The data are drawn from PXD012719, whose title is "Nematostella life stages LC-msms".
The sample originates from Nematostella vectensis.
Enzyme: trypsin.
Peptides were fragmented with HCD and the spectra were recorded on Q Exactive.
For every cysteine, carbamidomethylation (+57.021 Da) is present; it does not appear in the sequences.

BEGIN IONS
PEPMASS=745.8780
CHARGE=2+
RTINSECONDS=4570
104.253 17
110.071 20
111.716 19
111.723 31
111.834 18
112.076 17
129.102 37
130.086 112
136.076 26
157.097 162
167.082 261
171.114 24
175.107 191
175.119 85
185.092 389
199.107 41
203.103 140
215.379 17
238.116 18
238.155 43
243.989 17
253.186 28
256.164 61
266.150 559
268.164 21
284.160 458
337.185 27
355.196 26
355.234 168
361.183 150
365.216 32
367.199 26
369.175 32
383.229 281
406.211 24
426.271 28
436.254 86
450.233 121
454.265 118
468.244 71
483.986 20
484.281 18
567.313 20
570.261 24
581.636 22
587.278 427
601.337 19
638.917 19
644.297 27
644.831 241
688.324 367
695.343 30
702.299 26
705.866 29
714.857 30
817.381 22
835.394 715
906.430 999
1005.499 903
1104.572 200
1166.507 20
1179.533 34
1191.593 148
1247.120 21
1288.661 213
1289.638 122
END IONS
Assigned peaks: {"y1 +R": 175.119, "y3 +GE": 361.183, "y5 +PE": 587.278, "y6 +T": 688.324, "y7 +F": 835.394, "y8 +A": 906.430, "y9 +V": 1005.499, "y10 +V": 1104.572, "y11 +S": 1191.593, "y12 +P": 1288.661, "y12 2+": 644.831, "y13 2+ +T": 695.343, "b2 +TT": 203.103, "y7-H2O": 817.381, "b2-H2O": 185.092, "b4-H2O": 369.175, "b5-H2O": 468.244, "b6-H2O": 567.313, "a2": 175.107, "internal-VA": 171.114, "internal-TP": 199.107, "internal-PSV-H2O": 266.150, "internal-PSV": 284.160, "internal-PSVV": 383.229, "internal-PSVVA": 454.265, "internal-PSVVAF": 601.337}
Shortlist: {"TTPSVVAFTPEGER": "99%"}
Calculated monoisotopic mass: 1489.7413 Da | Error: +0.1 ppm | Share of listed intensity explained: 78% | Bond coverage: 11 of 13 | Organism: Nematostella vectensis